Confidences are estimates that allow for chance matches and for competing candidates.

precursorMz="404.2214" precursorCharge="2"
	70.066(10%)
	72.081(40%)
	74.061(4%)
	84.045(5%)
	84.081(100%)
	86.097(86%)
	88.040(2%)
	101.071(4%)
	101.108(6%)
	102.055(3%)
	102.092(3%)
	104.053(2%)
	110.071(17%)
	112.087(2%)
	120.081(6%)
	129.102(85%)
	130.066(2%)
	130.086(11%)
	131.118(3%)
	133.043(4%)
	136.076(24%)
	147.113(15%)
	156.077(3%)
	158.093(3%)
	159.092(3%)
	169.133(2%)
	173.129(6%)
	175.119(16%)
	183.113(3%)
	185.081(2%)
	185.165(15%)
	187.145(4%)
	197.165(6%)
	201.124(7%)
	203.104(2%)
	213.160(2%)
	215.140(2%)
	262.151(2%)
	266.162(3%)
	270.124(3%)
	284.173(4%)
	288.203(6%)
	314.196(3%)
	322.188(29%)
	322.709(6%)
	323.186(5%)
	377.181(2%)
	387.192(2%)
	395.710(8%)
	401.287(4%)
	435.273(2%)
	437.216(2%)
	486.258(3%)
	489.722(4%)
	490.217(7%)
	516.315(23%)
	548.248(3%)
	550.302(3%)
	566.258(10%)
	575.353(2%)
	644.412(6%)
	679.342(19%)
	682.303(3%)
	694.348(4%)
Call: TVGIDFR [0.80]
Observed mass: 806.428 Da
Matched peaks: imm(V) = 72.081, a1 = 74.061, imm(L/I) = 86.097, imm(D) = 88.040, imm(R-NH3) = 112.087, imm(F) = 120.081, y1-NH3 = 158.093, a2 = 173.129, y1 = 175.119, b2-H2O = 183.113, b2 = 201.124, y2 = 322.188, precursor-NH3++ = 395.710, y3 = 437.216, b5 = 486.258, y4 = 550.302

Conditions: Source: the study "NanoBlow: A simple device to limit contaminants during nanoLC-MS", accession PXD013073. Sample: Mus musculus. Recorded for this sample: material: brain tryptic digest; dose: 100 ng peptide injected. Digestion of the proteins employed trypsin. Instrument: Q Exactive, HCD.